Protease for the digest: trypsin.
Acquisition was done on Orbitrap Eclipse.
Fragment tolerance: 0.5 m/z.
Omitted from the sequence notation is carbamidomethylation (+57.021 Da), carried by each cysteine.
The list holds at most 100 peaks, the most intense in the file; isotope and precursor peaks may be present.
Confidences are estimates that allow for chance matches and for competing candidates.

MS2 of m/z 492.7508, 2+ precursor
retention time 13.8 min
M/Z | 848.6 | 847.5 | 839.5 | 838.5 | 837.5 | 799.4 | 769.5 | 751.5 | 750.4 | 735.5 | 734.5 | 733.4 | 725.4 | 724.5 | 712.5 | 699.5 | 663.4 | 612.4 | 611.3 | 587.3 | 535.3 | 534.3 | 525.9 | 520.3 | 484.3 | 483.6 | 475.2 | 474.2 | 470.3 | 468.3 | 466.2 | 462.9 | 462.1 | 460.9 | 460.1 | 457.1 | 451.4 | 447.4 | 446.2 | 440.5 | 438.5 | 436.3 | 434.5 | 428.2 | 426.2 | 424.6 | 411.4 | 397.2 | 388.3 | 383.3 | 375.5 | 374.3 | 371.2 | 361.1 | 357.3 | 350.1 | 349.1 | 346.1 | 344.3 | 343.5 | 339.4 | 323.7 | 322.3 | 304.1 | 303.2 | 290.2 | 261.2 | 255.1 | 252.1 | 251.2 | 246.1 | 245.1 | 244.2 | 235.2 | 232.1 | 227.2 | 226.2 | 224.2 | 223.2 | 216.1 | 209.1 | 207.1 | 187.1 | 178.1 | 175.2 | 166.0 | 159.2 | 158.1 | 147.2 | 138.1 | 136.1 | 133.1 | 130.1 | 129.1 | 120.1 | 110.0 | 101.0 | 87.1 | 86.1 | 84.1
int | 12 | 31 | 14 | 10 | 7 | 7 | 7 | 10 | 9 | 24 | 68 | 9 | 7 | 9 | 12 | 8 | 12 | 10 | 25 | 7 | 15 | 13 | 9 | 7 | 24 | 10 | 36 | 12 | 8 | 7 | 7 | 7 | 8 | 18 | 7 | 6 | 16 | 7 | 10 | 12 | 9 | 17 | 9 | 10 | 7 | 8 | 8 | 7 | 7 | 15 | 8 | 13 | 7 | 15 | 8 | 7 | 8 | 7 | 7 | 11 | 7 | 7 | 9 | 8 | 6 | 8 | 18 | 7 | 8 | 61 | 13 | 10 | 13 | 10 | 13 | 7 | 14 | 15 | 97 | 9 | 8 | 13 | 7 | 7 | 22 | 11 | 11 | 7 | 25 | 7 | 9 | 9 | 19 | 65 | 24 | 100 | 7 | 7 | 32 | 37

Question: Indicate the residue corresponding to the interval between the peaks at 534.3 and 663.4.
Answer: Observed 129.1, residue mass 129.0, matched to glutamate (E).

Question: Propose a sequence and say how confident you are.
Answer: HIAECLNK
Assignment confidence: 0.99

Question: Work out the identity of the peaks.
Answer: 86.1 immonium L/I, 129.1 y1-H2O, 147.2 y1, 223.2 a2, 244.2 y2-NH3, 251.2 b2, 261.2 y2, 322.3 b3, 357.3 y3-NH3, 374.3 y3, 451.4 b4, 534.3 y4, 611.3 b5, 612.4 b5 M+1, 663.4 y5, 724.5 b6, 734.5 y6, 735.5 y6 M+1, 838.5 b7, 847.5 y7, 848.6 y7 M+1

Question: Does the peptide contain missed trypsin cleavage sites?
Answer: Missed cleavages: none.

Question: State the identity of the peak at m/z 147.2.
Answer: Peak m/z 147.2 -> y1: the last residue (K), charge 1+.